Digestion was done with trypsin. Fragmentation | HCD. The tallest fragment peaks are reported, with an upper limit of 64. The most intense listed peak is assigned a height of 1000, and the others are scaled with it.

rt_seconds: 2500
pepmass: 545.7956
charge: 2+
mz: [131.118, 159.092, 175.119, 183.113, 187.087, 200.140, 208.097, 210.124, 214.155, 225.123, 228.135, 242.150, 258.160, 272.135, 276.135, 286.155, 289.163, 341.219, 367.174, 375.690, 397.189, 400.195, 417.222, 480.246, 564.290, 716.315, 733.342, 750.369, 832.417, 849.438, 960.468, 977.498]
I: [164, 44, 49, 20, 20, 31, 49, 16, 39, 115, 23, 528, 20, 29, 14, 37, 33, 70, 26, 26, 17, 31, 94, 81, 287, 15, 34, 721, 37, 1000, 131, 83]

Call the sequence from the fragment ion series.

The precursor at m/z 545.7956, charge 2+, has a neutral mass of 1089.577 Da.

y series | from C-terminus | start H2O + H+ (19.018):
y1 175.119: +156.101 = R
y2 289.163: +114.044 = N
y3 417.222: +128.059 = Q
y4 564.290: +147.068 = F
y5 750.369: +186.079 = W
y6 849.438: +99.069 = V
y7 977.498: +128.060 = Q
What remains between the final y ion and the whole peptide (MH+)? 113.09 = L/I

The b series is read from the N-terminus and starts from a proton (1.007):
b2 242.150: +241.143 = possibly L/I + Q
b3 341.219: +99.069 = V

So the match is IQVWFQNR, and its mass works out to 1089.572 Da. Telling L from I takes more than these masses.

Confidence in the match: confident, 99%
Interpreted peaks:
175.119 y1
289.163 y2
417.222 y3
564.290 y4
750.369 y5
375.690 y5++
849.438 y6
977.498 y7
242.150 b2
341.219 b3
272.135 y2-NH3
400.195 y3-NH3
733.342 y5-NH3
367.174 y5-NH3++
832.417 y6-NH3
960.468 y7-NH3
225.123 b2-NH3
214.155 a2
200.140 internal-QV-CO
228.135 internal-QV
258.160 internal-VW-CO
276.135 internal-FQ
286.155 internal-VW
159.092 Imm-W